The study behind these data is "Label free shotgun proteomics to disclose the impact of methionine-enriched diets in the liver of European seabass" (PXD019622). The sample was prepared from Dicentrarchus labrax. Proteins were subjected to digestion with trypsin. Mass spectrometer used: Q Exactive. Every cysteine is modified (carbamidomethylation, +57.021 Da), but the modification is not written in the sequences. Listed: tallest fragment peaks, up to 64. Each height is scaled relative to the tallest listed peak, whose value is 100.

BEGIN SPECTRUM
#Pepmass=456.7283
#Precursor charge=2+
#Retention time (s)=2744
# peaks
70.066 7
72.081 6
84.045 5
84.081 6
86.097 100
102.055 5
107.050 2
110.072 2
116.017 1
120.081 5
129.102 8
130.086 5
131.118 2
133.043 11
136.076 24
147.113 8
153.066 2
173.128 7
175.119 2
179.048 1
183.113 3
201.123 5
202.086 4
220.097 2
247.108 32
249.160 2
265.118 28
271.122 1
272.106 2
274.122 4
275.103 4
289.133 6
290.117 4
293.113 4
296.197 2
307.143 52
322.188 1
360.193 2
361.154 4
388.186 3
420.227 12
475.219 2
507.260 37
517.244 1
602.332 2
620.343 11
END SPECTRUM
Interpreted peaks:
- 147.113: y1
- 307.143: y2
- 420.227: y3
- 507.260: y4
- 620.343: y5
- 293.113: b2
- 129.102: y1-H2O
- 130.086: y1-NH3
- 289.133: y2-H2O
- 290.117: y2-NH3
- 602.332: y5-H2O
- 275.103: b2-H2O
- 388.186: b3-H2O
- 475.219: b4-H2O
- 102.055: a1
- 265.118: a2
- 173.128: internal LS-CO
- 183.113: internal LS-H2O
- 201.123: internal LS
- 274.122: internal IC
- 361.154: internal SIC
- 84.045: Imm-E-H2O
- 84.081: Imm-K-NH3
- 86.097: Imm-L/I
- 133.043: Imm-C(cam)
- 136.076: Imm-Y
Top hit: EYLSICK
Reliability: 0.99
Modified residues: only the fixed ones; Formula: C40H65N9O13S; Theoretical neutral mass: 911.4423 Da; Mass error: -0.2 ppm; Share of listed intensity explained: 82%; Bond coverage: 5 of 6; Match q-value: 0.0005; From protein: Fructose-1,6-bisphosphatase 1 (fbp1b, A0A8C4GRA8); Location: 327-333; Protein's organism: Dicentrarchus labrax; Observed mass: 911.442 Da; Stretches of unproven order: E1-Y2